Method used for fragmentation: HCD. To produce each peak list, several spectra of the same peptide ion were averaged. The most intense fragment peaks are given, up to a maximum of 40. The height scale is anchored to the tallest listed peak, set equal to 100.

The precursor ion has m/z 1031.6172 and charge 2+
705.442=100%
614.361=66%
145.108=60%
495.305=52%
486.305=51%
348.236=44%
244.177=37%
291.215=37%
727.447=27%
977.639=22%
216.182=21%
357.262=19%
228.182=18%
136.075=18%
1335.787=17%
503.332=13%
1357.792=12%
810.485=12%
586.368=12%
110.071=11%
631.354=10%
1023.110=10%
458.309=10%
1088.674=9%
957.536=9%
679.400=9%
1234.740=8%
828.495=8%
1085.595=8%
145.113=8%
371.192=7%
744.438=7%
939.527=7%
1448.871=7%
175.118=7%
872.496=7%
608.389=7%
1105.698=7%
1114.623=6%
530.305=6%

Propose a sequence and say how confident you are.
[iTRAQ4plex]-VLEQLTEQK[iTRAQ4plex]PIFGK[iTRAQ4plex] (prob. 0.99)

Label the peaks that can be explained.
145.11 tag ion | 216.18 a1 | 244.18 b1 | 291.22 y1 | 348.24 y2 | 357.26 b2 | 371.19 LEQ internal | 458.31 a3 | 486.31 b3 | 495.31 y3 | 530.31 EQK[iTRAQ4plex] internal | 586.37 a4 | 608.39 y4 | 614.36 b4 | 631.35 TEQK[iTRAQ4plex] internal | 679.40 b9 2+ | 705.44 y5 | 727.45 b5 | 810.49 b6-H2O | 828.50 b6 | 939.53 b7-H2O | 957.54 b7 | 977.64 y6 | 1023.11 p-NH3 2+ | 1085.60 b8 | 1088.67 y7-NH3 | 1105.70 y7 | 1234.74 y8 | 1335.79 y9 | 1357.79 b9 | 1448.87 y10

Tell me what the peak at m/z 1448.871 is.
Identity of m/z 1448.871: y10 - the last 10 residues (LTEQKPIFGK), charge 1+.